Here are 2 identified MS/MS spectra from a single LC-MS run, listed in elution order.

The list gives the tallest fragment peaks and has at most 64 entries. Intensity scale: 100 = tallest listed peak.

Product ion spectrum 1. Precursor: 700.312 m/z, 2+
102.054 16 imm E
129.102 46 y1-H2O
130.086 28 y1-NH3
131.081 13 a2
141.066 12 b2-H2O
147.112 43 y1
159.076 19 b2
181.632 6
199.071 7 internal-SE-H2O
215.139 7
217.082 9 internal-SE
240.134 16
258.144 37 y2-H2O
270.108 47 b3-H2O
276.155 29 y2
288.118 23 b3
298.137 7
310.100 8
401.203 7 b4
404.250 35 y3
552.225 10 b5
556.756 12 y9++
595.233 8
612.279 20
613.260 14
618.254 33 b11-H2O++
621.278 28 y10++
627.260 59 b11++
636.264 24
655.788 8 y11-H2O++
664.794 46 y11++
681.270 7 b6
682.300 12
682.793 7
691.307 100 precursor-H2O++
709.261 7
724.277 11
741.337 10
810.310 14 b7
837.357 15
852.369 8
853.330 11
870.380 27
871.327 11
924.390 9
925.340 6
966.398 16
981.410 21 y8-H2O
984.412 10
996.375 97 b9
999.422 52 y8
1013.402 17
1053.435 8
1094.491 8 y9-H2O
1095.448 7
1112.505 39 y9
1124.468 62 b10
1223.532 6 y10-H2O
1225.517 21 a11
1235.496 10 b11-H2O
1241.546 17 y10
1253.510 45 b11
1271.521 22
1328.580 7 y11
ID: ASELEEEADKEK, carrying a sodium ion in place of a proton (+21.982 Da) at an undetermined site
How sure: high, 90%
Other possibilities: none in contention

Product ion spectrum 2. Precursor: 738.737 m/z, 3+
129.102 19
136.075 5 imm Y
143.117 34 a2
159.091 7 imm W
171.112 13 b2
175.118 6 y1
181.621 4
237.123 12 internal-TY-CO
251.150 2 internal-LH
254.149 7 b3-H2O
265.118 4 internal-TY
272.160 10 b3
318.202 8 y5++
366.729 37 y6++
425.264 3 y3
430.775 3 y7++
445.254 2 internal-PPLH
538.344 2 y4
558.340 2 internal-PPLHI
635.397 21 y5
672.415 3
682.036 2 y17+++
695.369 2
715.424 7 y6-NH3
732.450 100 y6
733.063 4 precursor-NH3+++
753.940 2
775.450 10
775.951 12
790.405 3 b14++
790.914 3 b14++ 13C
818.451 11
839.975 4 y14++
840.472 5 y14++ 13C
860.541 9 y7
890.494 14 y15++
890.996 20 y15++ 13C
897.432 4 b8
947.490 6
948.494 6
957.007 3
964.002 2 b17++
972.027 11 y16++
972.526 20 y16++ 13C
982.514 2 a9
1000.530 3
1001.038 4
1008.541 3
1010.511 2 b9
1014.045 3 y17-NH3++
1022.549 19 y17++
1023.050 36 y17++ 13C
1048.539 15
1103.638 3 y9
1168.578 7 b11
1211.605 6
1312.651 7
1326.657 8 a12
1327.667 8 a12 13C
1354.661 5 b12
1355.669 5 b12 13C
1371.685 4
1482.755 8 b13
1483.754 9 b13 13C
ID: GITYTEPLLTGWKPPLHIR, carrying a sodium ion in place of a proton (+21.982 Da) at an undetermined site
How sure: high, 90%
Other possibilities: none in contention

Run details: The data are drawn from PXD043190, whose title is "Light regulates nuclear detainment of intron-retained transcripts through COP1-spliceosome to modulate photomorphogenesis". The sample is from Arabidopsis thaliana. The digest was prepared with trypsin. Spectra were acquired by HCD fragmentation; the instrument was Orbitrap Fusion.